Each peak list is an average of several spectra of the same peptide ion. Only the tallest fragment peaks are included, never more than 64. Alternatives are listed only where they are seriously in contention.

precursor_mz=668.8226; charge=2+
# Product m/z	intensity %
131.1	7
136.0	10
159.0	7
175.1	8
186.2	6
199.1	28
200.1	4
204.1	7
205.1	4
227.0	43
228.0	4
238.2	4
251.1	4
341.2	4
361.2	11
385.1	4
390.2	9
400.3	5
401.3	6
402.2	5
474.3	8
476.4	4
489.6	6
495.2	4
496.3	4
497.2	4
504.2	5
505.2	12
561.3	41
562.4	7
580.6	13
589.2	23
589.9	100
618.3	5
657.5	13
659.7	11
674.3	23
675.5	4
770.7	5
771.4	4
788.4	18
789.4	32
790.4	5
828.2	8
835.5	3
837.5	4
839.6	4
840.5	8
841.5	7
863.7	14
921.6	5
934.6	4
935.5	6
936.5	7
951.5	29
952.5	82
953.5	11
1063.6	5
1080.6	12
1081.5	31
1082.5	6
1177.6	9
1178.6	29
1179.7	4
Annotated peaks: [(175.1, "y1 +R"), (361.2, "y3 +GE"), (474.3, "y4 +L"), (561.3, "y5 +S"), (674.3, "y6 +I"), (789.4, "y7 +N(+0.98)"), (952.5, "y8 +Y"), (1081.5, "y9 +E"), (1178.6, "y10 +P"), (589.9, "y10++"), (159.0, "b2 +GT"), (385.1, "b4 +PE"), (771.4, "y7-H2O"), (935.5, "y8-NH3"), (1063.6, "y9-H2O"), (238.2, "b3-H2O"), (131.1, "a2"), (835.5, "a8"), (659.7, "prec-H2O++"), (136.0, "immonium Y"), (562.4, "y5 13C"), (675.5, "y6 13C"), (790.4, "y7 13C"), (953.5, "y8 13C"), (1082.5, "y9 13C"), (1179.7, "y10 13C")]
Peptide matches: {"GTPEYN(+0.98)ISLGER": "very high"}
Modifications: deamidation on N6 | Explained intensity: 57% | Species: Escherichia coli | Order taken from the database: G1-T2, G10-E11

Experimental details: The sample derives from Escherichia coli. The data were collected using HCD fragmentation. Fragment tolerance: 0.5 m/z.